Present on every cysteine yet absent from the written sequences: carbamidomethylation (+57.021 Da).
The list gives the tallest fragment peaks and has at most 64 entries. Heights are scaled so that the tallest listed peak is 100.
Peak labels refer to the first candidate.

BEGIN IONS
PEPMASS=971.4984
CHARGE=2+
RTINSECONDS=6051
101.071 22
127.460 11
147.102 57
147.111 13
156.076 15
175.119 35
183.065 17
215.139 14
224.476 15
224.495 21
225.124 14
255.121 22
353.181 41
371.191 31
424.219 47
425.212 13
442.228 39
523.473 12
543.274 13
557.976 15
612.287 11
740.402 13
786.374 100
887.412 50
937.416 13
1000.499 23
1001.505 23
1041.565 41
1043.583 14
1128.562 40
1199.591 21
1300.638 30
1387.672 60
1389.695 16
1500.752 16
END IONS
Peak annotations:
y7+: 786.374
y13+: 1387.672
y8+: 887.412
b4-H2O+: 424.219
b3-H2O+: 353.181
y10+: 1128.562
b4+: 442.228
y1+: 175.119
b3+: 371.191
y12+: 1300.638
y9+ 13C: 1001.505
y9+: 1000.499
Imm-Q: 101.071
y11+: 1199.591
y14+: 1500.752
b2-H2O+: 225.124
a2+: 215.139
Candidates, best first: {"ELQALSTAQLTPEQAADR": "very strong"}
Elemental formula: C81H136N24O31
Theoretical neutral mass: 1940.9803 Da
Precursor mass error: +1.0 ppm
Intensity explained: 65%
Backbone bonds with an ion: 10 of 17
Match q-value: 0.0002
Protein match: Uncharacterized protein (CHLRE_13g562250v5, A0A2K3CZ11)
Residues: 897-914
Organism: Chlamydomonas reinhardtii
Measured neutral mass: 1940.982 Da
Residues the ladder does not order: E1-Q3, P12-D17

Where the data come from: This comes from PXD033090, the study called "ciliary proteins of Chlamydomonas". The analysed material came from Chlamydomonas reinhardtii. Protein cleavage by trypsin. Instrument used: Q Exactive HF. Fragmentation used: HCD.